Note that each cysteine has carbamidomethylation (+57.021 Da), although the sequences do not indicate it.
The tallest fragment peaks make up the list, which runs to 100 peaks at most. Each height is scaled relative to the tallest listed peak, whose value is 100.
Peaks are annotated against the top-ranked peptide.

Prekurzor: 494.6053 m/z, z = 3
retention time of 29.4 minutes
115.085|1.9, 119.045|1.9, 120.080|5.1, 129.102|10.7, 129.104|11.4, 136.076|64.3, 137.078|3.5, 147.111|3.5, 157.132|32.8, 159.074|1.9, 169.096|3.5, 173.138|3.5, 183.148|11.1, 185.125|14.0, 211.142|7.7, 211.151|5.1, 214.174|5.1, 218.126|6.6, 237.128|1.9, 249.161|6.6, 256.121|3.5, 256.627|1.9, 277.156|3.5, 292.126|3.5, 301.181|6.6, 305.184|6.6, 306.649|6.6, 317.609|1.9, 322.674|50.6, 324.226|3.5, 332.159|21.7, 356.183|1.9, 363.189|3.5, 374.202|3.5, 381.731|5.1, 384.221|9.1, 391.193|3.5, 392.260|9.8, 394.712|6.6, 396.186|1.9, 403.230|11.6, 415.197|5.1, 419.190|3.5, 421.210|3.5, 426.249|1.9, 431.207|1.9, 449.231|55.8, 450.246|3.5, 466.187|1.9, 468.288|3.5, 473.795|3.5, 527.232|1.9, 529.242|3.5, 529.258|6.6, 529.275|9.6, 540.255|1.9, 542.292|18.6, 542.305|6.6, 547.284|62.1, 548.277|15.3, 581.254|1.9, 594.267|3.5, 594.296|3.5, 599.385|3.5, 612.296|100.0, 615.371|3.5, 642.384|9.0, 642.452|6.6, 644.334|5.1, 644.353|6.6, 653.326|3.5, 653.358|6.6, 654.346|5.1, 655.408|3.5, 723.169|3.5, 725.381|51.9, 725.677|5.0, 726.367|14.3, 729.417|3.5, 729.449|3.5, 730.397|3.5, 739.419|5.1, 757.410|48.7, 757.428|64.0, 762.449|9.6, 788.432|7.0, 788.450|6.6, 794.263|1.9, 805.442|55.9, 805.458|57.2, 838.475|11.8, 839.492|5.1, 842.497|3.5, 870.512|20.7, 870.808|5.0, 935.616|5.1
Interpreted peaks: y1 at 147.111, y3 at 305.184, y5 at 449.231, y6 at 612.296, y6^2+ at 306.649, y7 at 725.381, y7^2+ at 363.189, y8 at 838.475, b4 at 384.221, b5 at 547.284, b6 at 644.334, b6^2+ at 322.674, b7 at 757.428, b8 at 870.512, y1-H2O at 129.102, y4-H2O at 374.202, y5-H2O at 431.207, y6-H2O at 594.296, b5-H2O at 529.275, b7-H2O at 739.419, a7 at 729.417, a8 at 842.497, int. SA at 159.074, int. PA at 169.096, int. PL-CO at 183.148, int. PL at 211.142, int. IY-CO at 249.161, int. IY at 277.156, int. PLI at 324.226, int. PAY at 332.159, int. SPAY at 419.190, int. IYGS at 421.210, int. PAYPL at 542.292, imm Y at 136.076, imm Y isotope at 137.078, y8 isotope at 839.492
Rank 1: KSPAYPLIYGSSAK
Confidence: 0.99
PTMs: none
Molecular formula: C69H108N16O20
Monoisotopic mass: 1480.7926 Da
Precursor error: +1.0 ppm
Precursor neutral mass: 1480.794 Da
Order taken from the database: K1-A4, G10-S11, S12-A13

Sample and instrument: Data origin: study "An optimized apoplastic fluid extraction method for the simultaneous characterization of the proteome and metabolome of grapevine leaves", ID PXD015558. Material from Vitis vinifera was analysed. Apoplastic fluid from vacuum-infiltrated leaves; proteins precipitated with ammonium acetate in methanol, separated by 1D gel into two fractions, in-gel trypsin digestion; nanoLC425 Eksigent coupled to a TripleTOF 6600, search against NCBI Vitis vinifera. Conditions of this sample: material: leaf apoplastic fluid; extract: apoplastic proteins, methanol/ammonium acetate precipitated, in-gel trypsin digest. Proteins were subjected to digestion with trypsin. Tandem mass spectra were obtained on TripleTOF 6600.